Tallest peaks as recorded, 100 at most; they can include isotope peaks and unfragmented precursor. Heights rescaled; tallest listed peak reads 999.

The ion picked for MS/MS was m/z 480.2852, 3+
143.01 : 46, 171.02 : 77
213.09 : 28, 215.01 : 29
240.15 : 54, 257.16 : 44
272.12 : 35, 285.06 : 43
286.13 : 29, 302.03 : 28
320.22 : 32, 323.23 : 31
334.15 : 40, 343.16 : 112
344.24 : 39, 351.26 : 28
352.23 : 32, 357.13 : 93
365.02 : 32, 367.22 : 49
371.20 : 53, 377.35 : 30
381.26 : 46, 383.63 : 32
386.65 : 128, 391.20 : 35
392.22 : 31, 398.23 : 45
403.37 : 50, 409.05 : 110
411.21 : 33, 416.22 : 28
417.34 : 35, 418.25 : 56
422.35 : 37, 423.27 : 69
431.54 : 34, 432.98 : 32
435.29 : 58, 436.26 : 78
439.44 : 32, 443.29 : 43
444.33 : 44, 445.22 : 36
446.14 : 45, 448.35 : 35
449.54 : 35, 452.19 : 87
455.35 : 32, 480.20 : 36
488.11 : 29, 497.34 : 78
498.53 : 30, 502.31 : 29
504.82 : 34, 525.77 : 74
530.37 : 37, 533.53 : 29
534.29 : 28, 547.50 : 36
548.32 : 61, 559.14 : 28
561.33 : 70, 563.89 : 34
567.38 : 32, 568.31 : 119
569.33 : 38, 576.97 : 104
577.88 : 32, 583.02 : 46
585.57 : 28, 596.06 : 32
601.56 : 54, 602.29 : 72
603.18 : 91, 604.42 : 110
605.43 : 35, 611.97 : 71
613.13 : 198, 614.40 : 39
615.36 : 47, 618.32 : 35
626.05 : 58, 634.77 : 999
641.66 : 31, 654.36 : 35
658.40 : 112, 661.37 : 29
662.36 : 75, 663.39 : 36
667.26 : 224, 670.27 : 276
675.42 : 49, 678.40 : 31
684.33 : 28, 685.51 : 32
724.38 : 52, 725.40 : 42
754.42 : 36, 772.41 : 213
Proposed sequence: VAFLHVPAGTLVSK
Estimated probability: 0.50
Lower-ranked matches: VAFLHVPAGTIVSK, probability 0.50
Identified fragments (best match): {"634.77": "y12++", "670.27": "y13++", "667.26": "b6", "772.41": "y8", "386.65": "y8++", "568.31": "b5", "658.40": "y7-NH3", "604.42": "y6", "603.18": "b12++", "171.02": "b2", "675.42": "y7", "569.33": "b5 13C", "605.43": "y6 13C"}

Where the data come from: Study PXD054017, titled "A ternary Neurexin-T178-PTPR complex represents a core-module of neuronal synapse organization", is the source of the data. Organisms in this study: Mus musculus and Rattus norvegicus. Sample conditions: material: brain membrane fraction; treatment: affinity purification with anti-NRX1A; method: Orbitrap Elite, CID top10. Protease for the digest: trypsin. Fragment tolerance: 0.5 m/z.